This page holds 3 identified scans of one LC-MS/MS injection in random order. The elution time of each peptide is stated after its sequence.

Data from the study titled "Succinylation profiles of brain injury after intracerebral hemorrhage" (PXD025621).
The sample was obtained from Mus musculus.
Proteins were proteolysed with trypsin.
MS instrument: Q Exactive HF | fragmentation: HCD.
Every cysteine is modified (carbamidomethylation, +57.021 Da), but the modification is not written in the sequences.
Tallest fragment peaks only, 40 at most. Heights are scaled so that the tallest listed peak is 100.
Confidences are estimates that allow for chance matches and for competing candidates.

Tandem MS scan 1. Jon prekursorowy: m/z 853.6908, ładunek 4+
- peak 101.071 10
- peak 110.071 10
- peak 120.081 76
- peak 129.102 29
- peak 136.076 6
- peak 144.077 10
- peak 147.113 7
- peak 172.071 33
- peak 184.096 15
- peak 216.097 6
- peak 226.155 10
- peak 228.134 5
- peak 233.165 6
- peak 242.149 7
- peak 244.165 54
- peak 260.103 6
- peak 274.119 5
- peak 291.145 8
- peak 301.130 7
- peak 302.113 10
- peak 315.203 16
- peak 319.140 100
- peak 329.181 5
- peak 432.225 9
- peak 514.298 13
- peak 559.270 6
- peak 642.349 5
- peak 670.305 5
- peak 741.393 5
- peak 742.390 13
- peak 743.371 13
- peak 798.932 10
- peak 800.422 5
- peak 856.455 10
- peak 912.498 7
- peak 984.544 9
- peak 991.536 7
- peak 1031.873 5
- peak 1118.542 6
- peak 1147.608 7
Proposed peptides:
- NGFIQSLKDDPSQSANLLAEAK[Succinyl]KLNDAQAPK, probability 90%
- NGFIQSLKDDPSQSANLLAEAKK[Succinyl]LNDAQAPK, probability 5%
These differ only in where the modification sits.
Explained peaks (top candidate):
- peak 101.071 10 = imm Q
- peak 110.071 10 = n/a
- peak 120.081 76 = imm F
- peak 129.102 29 = y1-H2O
- peak 136.076 6 = n/a
- peak 144.077 10 = a2
- peak 147.113 7 = y1
- peak 172.071 33 = b2
- peak 184.096 15 = n/a
- peak 216.097 6 = QS internal
- peak 226.155 10 = y2-H2O
- peak 228.134 5 = NL internal
- peak 233.165 6 = n/a
- peak 242.149 7 = IQ internal
- peak 244.165 54 = y2
- peak 260.103 6 = n/a
- peak 274.119 5 = n/a
- peak 291.145 8 = a3
- peak 301.130 7 = b3-H2O
- peak 302.113 10 = b3-NH3
- peak 315.203 16 = y3
- peak 319.140 100 = b3
- peak 329.181 5 = IQS internal
- peak 432.225 9 = b4
- peak 514.298 13 = y5
- peak 559.270 6 = n/a
- peak 642.349 5 = y11++
- peak 670.305 5 = n/a
- peak 741.393 5 = n/a
- peak 742.390 13 = y13++
- peak 743.371 13 = y7
- peak 798.932 10 = y14++
- peak 800.422 5 = n/a
- peak 856.455 10 = y8
- peak 912.498 7 = y16++
- peak 984.544 9 = y9
- peak 991.536 7 = y18++
- peak 1031.873 5 = y28+++
- peak 1118.542 6 = b10
- peak 1147.608 7 = y21++
RT (min): 36.5

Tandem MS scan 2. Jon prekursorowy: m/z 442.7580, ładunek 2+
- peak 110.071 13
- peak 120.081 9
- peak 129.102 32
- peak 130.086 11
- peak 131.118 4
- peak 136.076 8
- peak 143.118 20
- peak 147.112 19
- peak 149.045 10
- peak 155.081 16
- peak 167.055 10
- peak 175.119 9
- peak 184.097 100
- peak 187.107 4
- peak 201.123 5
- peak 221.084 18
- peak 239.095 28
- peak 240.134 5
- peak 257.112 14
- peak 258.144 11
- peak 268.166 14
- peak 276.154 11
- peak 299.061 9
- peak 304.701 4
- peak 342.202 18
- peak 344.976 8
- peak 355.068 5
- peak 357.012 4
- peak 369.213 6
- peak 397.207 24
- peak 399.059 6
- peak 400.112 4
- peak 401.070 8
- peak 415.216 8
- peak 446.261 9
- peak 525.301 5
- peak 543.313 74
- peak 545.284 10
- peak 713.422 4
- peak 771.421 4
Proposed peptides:
- LK[Succinyl]PGLEK, probability 99%
Explained peaks:
- peak 110.071 13 = n/a
- peak 120.081 9 = n/a
- peak 129.102 32 = y1-H2O
- peak 130.086 11 = y1-NH3
- peak 131.118 4 = n/a
- peak 136.076 8 = n/a
- peak 143.118 20 = n/a
- peak 147.112 19 = y1
- peak 149.045 10 = n/a
- peak 155.081 16 = n/a
- peak 167.055 10 = n/a
- peak 175.119 9 = n/a
- peak 184.097 100 = n/a
- peak 187.107 4 = n/a
- peak 201.123 5 = n/a
- peak 221.084 18 = n/a
- peak 239.095 28 = n/a
- peak 240.134 5 = n/a
- peak 257.112 14 = n/a
- peak 258.144 11 = y2-H2O
- peak 268.166 14 = PGL internal
- peak 276.154 11 = y2
- peak 299.061 9 = n/a
- peak 304.701 4 = n/a
- peak 342.202 18 = b2
- peak 344.976 8 = n/a
- peak 355.068 5 = n/a
- peak 357.012 4 = n/a
- peak 369.213 6 = n/a
- peak 397.207 24 = PGLE internal
- peak 399.059 6 = n/a
- peak 400.112 4 = n/a
- peak 401.070 8 = n/a
- peak 415.216 8 = n/a
- peak 446.261 9 = y4
- peak 525.301 5 = y5-H2O
- peak 543.313 74 = y5
- peak 545.284 10 = n/a
- peak 713.422 4 = n/a
- peak 771.421 4 = y6
RT (min): 10.0

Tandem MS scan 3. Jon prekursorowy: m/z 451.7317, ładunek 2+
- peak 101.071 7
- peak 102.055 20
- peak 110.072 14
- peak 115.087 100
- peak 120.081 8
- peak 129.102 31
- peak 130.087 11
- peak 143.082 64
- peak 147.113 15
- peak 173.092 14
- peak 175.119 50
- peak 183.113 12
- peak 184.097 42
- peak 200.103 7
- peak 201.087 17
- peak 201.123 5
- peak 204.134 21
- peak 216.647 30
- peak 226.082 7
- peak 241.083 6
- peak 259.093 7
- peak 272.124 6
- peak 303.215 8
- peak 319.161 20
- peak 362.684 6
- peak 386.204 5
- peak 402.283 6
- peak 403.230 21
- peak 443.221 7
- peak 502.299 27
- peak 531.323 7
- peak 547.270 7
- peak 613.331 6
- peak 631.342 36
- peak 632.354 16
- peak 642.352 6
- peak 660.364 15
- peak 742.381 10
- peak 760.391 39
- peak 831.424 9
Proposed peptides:
- AAEEVK[Succinyl]R, probability 99%
Explained peaks:
- peak 101.071 7 = n/a
- peak 102.055 20 = imm E
- peak 110.072 14 = n/a
- peak 115.087 100 = a2
- peak 120.081 8 = n/a
- peak 129.102 31 = n/a
- peak 130.087 11 = n/a
- peak 143.082 64 = b2
- peak 147.113 15 = n/a
- peak 173.092 14 = AE-CO internal
- peak 175.119 50 = y1
- peak 183.113 12 = n/a
- peak 184.097 42 = n/a
- peak 200.103 7 = n/a
- peak 201.087 17 = AE internal
- peak 201.123 5 = n/a
- peak 204.134 21 = n/a
- peak 216.647 30 = n/a
- peak 226.082 7 = n/a
- peak 241.083 6 = EE-H2O internal
- peak 259.093 7 = EE internal
- peak 272.124 6 = b3
- peak 303.215 8 = n/a
- peak 319.161 20 = n/a
- peak 362.684 6 = n/a
- peak 386.204 5 = y2-NH3
- peak 402.283 6 = n/a
- peak 403.230 21 = y2
- peak 443.221 7 = prec-NH3++
- peak 502.299 27 = y3
- peak 531.323 7 = n/a
- peak 547.270 7 = n/a
- peak 613.331 6 = y4-H2O
- peak 631.342 36 = y4
- peak 632.354 16 = n/a
- peak 642.352 6 = n/a
- peak 660.364 15 = n/a
- peak 742.381 10 = n/a
- peak 760.391 39 = y5
- peak 831.424 9 = y6
RT (min): 4.8